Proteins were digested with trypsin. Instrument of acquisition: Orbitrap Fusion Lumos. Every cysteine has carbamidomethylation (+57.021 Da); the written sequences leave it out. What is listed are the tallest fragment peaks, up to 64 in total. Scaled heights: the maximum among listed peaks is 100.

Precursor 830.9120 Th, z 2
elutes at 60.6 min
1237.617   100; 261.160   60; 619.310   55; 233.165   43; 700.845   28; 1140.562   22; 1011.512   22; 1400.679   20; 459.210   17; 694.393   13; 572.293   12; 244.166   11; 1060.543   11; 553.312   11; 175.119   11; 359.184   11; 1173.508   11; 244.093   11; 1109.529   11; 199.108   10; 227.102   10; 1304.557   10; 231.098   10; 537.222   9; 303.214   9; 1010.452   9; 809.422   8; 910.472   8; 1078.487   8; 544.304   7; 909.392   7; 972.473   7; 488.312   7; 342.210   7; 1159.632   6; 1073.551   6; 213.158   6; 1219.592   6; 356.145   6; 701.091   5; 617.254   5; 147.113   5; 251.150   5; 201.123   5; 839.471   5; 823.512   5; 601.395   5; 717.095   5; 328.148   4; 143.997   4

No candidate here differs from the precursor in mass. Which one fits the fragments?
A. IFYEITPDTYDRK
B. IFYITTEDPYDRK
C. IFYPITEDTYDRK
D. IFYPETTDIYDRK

D, namely IFYPETTDIYDRK. Totals of matched b and y ions: 7 for A, 7 for B, 8 for C and 12 for D.

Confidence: very strong, 99%
Interpreted peaks: {"y1": 147.113, "int(PE-28)": 199.108, "int(PE)": 227.102, "int(ET)": 231.098, "a2": 233.165, "b2": 261.160, "y2": 303.214, "y10^2+": 619.310, "y5": 694.393, "y11^2+": 700.845, "y6": 809.422, "y7": 910.472, "y8": 1011.512, "y9": 1140.562, "y10-18": 1219.592, "y10": 1237.617, "y11": 1400.679}